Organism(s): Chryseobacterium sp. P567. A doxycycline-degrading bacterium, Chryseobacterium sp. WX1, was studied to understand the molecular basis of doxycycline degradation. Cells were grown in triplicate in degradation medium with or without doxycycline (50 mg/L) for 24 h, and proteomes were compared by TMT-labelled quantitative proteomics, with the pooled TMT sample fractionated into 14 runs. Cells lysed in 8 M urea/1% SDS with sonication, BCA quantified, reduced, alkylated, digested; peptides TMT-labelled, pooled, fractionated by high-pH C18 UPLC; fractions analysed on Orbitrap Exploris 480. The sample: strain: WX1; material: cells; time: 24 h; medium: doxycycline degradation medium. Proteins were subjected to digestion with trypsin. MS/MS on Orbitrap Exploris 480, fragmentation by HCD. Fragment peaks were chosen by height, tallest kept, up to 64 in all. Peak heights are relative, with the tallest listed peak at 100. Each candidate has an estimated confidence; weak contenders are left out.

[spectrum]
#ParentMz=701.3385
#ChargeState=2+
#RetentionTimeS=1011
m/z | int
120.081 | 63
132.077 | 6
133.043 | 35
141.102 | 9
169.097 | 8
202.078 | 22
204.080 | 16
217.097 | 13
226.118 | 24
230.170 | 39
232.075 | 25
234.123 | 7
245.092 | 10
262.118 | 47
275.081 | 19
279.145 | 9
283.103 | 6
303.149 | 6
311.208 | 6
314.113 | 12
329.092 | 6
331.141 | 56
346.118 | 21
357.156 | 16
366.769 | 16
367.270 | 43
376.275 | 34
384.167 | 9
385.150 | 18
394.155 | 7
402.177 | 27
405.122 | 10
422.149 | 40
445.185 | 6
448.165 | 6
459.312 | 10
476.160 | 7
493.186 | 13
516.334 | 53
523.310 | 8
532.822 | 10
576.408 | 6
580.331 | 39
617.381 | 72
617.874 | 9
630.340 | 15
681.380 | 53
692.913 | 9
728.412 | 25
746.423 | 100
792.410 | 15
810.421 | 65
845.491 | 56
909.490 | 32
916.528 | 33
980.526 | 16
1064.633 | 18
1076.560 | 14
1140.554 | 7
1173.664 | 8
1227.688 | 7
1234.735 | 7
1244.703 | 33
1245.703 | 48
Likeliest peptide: FNC(cam)AVETGM(ox)K(tmt) (0.99)
Modified residues: carbamidomethylation on C3, oxidation on M9 and a TMT 6/10/11-plex tag on K10
Cleavages seen: 8 of 9
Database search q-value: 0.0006
Neutral mass: 1400.662 Da
Peak assignments: {"376.275": "y(1)", "523.310": "y(2)", "580.331": "y(3)", "681.380": "y(4)", "810.421": "y(5)", "909.490": "y(6)", "980.526": "y(7)", "1140.554": "y(8)", "262.118": "b(2)", "422.149": "b(3)", "493.186": "b(4)", "459.312": "y(2)-CH4SO", "516.334": "y(3)-CH4SO", "617.381": "y(4)-CH4SO", "746.423": "y(5)-CH4SO", "792.410": "y(5)-H2O", "845.491": "y(6)-CH4SO", "916.528": "y(7)-CH4SO", "1076.560": "y(8)-CH4SO", "245.092": "b(2)-NH3", "405.122": "b(3)-NH3", "476.160": "b(4)-NH3", "234.123": "a(2)", "394.155": "a(3)", "331.141": "internal C(cam)AV", "346.118": "internal NC(cam)A", "445.185": "internal NC(cam)AV", "120.081": "imm(F)", "133.043": "imm(C(cam))", "230.170": "cleaved tag"}